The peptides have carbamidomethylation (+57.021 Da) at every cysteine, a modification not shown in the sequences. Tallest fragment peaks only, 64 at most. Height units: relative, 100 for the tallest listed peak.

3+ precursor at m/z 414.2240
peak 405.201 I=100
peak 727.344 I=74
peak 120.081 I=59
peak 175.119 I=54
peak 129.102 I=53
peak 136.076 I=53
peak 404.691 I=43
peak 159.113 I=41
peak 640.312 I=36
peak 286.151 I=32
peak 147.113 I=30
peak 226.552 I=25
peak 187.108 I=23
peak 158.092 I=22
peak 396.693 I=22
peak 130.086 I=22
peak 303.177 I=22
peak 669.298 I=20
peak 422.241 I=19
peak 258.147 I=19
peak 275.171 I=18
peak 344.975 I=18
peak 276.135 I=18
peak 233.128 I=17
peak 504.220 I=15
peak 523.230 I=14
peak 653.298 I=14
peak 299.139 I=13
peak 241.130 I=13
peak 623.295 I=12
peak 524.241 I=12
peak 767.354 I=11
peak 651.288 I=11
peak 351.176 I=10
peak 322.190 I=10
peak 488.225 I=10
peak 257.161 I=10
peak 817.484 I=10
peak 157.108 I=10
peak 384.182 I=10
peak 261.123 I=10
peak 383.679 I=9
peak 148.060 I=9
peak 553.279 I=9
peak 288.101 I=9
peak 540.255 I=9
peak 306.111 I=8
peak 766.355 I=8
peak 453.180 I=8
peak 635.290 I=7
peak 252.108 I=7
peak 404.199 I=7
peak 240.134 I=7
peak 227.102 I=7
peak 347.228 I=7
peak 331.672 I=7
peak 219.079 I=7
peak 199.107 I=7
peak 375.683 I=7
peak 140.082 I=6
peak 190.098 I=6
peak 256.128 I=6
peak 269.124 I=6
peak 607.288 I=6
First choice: PYYNEKVTVK
Chance of being right: 40%
Runners-up: something else, probability 60%
Ion assignments:
peak 405.201 I=100 n/a
peak 727.344 I=74 n/a
peak 120.081 I=59 n/a
peak 175.119 I=54 n/a
peak 129.102 I=53 y1-H2O
peak 136.076 I=53 Imm-Y
peak 404.691 I=43 n/a
peak 159.113 I=41 n/a
peak 640.312 I=36 n/a
peak 286.151 I=32 n/a
peak 147.113 I=30 y1
peak 226.552 I=25 n/a
peak 187.108 I=23 n/a
peak 158.092 I=22 n/a
peak 396.693 I=22 n/a
peak 130.086 I=22 y1-NH3
peak 303.177 I=22 n/a
peak 669.298 I=20 n/a
peak 422.241 I=19 n/a
peak 258.147 I=19 n/a
peak 275.171 I=18 n/a
peak 344.975 I=18 n/a
peak 276.135 I=18 n/a
peak 233.128 I=17 a2
peak 504.220 I=15 n/a
peak 523.230 I=14 n/a
peak 653.298 I=14 n/a
peak 299.139 I=13 n/a
peak 241.130 I=13 n/a
peak 623.295 I=12 n/a
peak 524.241 I=12 n/a
peak 767.354 I=11 n/a
peak 651.288 I=11 n/a
peak 351.176 I=10 n/a
peak 322.190 I=10 n/a
peak 488.225 I=10 n/a
peak 257.161 I=10 n/a
peak 817.484 I=10 y7
peak 157.108 I=10 n/a
peak 384.182 I=10 n/a
peak 261.123 I=10 b2
peak 383.679 I=9 n/a
peak 148.060 I=9 n/a
peak 553.279 I=9 n/a
peak 288.101 I=9 n/a
peak 540.255 I=9 n/a
peak 306.111 I=8 n/a
peak 766.355 I=8 n/a
peak 453.180 I=8 n/a
peak 635.290 I=7 n/a
peak 252.108 I=7 n/a
peak 404.199 I=7 n/a
peak 240.134 I=7 n/a
peak 227.102 I=7 n/a
peak 347.228 I=7 y3
peak 331.672 I=7 n/a
peak 219.079 I=7 n/a
peak 199.107 I=7 n/a
peak 375.683 I=7 n/a
peak 140.082 I=6 n/a
peak 190.098 I=6 n/a
peak 256.128 I=6 n/a
peak 269.124 I=6 n/a
peak 607.288 I=6 n/a

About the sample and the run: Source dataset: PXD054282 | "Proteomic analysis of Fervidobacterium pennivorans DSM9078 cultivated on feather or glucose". Derived from Fervidobacterium pennivorans DSM 9078. Protease: trypsin. Spectra were acquired on Orbitrap Exploris 480.